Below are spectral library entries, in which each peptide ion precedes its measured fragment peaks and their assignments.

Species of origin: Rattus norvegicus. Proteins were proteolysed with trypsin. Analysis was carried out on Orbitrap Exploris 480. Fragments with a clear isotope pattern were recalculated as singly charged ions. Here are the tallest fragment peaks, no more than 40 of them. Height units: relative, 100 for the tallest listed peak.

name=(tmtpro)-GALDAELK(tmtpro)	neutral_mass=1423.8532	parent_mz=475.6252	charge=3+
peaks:
[861.461]=18 <b6>
[833.466]=5 <a6>
[732.419]=28 <b5>
[704.424]=3 <a5>
[693.445]=5 <y3>
[675.434]=5 <y3-H2O>
[661.381]=100 <b4>
[660.379]=5
[564.402]=33 <y2>
[563.403]=1
[546.355]=31 <b3>
[518.361]=5 <a3>
[461.302]=1
[451.318]=88 <y1>
[450.316]=5
[433.271]=50 <b2>
[432.268]=2
[418.297]=3
[405.277]=9 <a2>
[388.287]=4
[362.235]=12 <b1>
[316.113]=2 <internal DAE>
[305.213]=9 <intact tag>
[282.705]=1 <y2^2+>
[273.681]=1
[233.180]=3
[232.176]=2
[230.169]=8
[229.118]=5 <internal LD>
[227.083]=3
[226.163]=2 <y1^2+>
[215.138]=4
[201.086]=8 <internal AE>
[197.128]=7
[187.071]=5 <internal DA>
[184.060]=2
[173.092]=4 <internal AE-CO>
[159.076]=8 <internal DA-CO>
[155.081]=2
[141.065]=2
How sure: very high, 98%